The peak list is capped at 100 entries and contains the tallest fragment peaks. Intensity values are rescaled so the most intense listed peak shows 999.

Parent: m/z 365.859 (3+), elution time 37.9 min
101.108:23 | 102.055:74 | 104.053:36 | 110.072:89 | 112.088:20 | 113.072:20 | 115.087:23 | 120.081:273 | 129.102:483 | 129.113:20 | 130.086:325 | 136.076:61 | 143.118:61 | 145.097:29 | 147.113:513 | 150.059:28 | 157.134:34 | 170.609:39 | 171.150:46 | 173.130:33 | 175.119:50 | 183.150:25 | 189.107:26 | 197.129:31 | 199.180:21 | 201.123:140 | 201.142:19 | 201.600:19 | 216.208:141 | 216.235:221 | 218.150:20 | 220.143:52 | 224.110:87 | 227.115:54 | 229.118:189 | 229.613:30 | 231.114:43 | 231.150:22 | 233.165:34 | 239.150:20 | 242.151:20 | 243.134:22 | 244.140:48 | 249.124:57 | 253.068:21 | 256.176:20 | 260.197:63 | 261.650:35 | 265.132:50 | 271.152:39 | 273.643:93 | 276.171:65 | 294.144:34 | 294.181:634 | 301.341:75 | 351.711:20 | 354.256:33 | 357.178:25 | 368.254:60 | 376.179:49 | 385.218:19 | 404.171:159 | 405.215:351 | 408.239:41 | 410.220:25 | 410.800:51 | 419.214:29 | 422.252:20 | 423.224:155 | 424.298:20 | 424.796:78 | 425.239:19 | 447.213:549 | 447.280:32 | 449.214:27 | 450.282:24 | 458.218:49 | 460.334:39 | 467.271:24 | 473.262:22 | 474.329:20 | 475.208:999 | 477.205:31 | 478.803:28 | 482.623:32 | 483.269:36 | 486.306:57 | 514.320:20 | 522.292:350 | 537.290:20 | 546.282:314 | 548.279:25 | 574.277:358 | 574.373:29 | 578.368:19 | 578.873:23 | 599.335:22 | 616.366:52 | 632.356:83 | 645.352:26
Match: SRGCAVVEFK - 99%
Formula: C47H78N14O14S; Calculated monoisotopic mass: 1094.5543 Da; Cleavages seen: 7 of 9; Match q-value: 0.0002; Protein match: Heterogeneous nuclear ribonucleoprotein M (Hnrnpm, Q9D0E1); Organism: Mus musculus; Neutral mass: 1094.555 Da; Order not fixed by the main ion series: S1-R2, G3-C4
Assignments: 147.113 is y1, 294.181 is y2, 423.224 is y3, 522.292 is y4, 261.650 is y4(2+), 244.140 is b2, 404.171 is b4, 475.208 is b5, 574.277 is b6, 129.102 is y1-18, 130.086 is y1-17, 276.171 is y2-18, 405.215 is y3-18, 227.115 is b2-17, 376.179 is a4, 447.213 is a5, 546.282 is a6, 201.123 is int. VE-28, 229.118 is int. VE, 101.108 is immonium K, 102.055 is immonium E, 112.088 is immonium R-17, 120.081 is immonium F, 129.113 is immonium R

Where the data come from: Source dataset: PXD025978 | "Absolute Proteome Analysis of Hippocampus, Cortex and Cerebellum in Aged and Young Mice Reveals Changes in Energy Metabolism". The sample under study is from Mus musculus. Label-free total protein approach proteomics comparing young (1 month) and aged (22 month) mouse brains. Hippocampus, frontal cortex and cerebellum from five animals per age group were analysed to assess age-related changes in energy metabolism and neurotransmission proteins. The sample: strain: C57BL/10J; extract: SDS lysate, MED FASP LysC and trypsin digest. Cleavage enzyme: trypsin. Recorded with HCD fragmentation (instrument: Q Exactive HF).